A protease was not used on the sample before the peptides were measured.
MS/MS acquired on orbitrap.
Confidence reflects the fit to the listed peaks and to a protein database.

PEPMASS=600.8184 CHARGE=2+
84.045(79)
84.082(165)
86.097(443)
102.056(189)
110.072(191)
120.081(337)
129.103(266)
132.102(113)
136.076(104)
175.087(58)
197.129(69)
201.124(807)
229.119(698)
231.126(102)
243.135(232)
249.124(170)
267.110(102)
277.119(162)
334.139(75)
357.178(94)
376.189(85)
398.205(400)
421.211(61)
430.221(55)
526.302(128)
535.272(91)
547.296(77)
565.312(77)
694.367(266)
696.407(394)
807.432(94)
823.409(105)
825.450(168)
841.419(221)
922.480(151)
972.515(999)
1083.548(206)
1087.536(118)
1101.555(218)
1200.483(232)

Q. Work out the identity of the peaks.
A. 132.102 y1, 398.205 y3, 526.302 y4, 696.407 y6, 825.450 y7, 972.515 y8, 1101.555 y9, 229.119 b2, 376.189 b3, 535.272 b9^2, 243.135 y2-H2O, 807.432 y7-H2O, 1083.548 y9-H2O, 922.480 b8-H2O, 201.124 a2, 249.124 internal EF-CO, 267.110 internal HE, 277.119 internal EF, 334.139 internal FEG, 84.045 imm E-H2O, 84.082 imm K-NH3, 86.097 imm L/I, 102.056 imm E, 110.072 imm H, 120.081 imm F

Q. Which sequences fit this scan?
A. VEFEGLKHEI - confident, 99%

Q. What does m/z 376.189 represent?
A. m/z 376.189: b3, the first 3 residues (VEF), charge 1+.

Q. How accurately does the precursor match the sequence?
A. Calculation gives m/z 600.8166, hence an error of +3.0 ppm.

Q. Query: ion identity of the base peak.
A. m/z 972.515 = y8; the last 8 residues (FEGLKHEI), charge 1+.

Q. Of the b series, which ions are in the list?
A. b2, b3 and b9.